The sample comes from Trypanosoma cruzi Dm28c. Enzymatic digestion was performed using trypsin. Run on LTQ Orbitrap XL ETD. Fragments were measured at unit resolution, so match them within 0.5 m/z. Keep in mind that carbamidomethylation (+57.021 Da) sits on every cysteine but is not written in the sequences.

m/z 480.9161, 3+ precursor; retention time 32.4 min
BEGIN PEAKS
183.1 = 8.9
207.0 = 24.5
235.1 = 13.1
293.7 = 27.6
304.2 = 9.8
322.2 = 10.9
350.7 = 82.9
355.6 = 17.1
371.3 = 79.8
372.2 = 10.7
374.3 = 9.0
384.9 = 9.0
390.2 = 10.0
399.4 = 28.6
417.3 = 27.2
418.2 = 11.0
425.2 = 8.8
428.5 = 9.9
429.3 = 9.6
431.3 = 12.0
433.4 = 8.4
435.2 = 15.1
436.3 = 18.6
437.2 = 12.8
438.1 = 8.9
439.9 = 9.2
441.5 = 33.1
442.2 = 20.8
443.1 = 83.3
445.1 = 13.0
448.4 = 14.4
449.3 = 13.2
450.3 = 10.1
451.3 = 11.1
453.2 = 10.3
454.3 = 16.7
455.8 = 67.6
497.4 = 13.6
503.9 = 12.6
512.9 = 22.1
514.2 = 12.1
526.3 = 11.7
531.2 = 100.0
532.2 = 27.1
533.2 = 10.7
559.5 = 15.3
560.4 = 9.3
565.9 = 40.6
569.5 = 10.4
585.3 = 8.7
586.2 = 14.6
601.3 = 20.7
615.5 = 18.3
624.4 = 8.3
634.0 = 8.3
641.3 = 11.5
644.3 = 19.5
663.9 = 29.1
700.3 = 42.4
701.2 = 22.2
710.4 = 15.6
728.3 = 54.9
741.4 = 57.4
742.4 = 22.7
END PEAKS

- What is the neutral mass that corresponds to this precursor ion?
  1439.726 Da, which is the difference m/z − 1.00728 multiplied by 3.

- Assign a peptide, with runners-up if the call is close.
  GGPVHHDPLNLER
Assignment confidence: firm

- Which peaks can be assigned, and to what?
  y4 = 531.2 | y11+++ = 443.1 | b7++ = 350.7 | y6++ = 371.3 | b9++ = 455.8 | y6 = 741.4 | b7 = 700.3 | y9++ = 565.9 | y11++ = 663.9 | b8++ = 399.4 | y3 = 417.3 | y4 13C = 532.2 | y6 13C = 742.4 | b7 13C = 701.2 | b10++ = 512.9 | y5 = 644.3 | y10++ = 615.5 | y8++ = 497.4 | y4-NH3 = 514.2 | b11++ = 569.5 | y2 = 304.2 | b6 = 585.3 | b12++ = 634.0